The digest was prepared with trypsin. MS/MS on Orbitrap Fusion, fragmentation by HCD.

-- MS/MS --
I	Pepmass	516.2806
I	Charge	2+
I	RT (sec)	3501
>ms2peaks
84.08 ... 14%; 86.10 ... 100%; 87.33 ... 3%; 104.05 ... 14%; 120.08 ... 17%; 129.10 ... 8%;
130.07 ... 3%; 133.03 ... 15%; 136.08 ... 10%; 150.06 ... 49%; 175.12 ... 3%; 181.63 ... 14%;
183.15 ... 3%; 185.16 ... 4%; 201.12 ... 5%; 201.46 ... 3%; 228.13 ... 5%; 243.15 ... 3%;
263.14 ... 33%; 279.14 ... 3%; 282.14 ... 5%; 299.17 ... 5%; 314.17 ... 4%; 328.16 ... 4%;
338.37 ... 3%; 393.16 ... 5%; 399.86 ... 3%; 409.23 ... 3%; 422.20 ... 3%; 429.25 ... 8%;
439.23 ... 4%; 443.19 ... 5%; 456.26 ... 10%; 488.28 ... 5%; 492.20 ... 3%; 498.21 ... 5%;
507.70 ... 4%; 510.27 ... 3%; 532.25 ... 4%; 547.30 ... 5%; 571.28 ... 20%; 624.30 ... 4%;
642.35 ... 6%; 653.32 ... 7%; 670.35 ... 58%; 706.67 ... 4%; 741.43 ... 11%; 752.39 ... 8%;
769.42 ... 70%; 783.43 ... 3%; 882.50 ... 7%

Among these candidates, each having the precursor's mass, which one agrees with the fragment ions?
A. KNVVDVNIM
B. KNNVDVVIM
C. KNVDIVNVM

B, i.e. KNNVDVVIM. The b and y ion matches total 5 for A, 8 for B and 4 for C.

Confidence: secure
Annotation: 84.08 Imm-K-NH3 | 86.10 Imm-L/I | 104.05 Imm-M | 150.06 y1+ | 243.15 b2+ | 263.14 y2+ | 314.17 VDV internal | 328.16 NNV internal | 439.23 b4-NH3+ | 443.19 NNVD internal | 456.26 b4+ | 571.28 b5+ | 653.32 b6-NH3+ | 670.35 b6+ | 741.43 a7+ | 752.39 b7-NH3+ | 769.42 b7+ | 882.50 b8+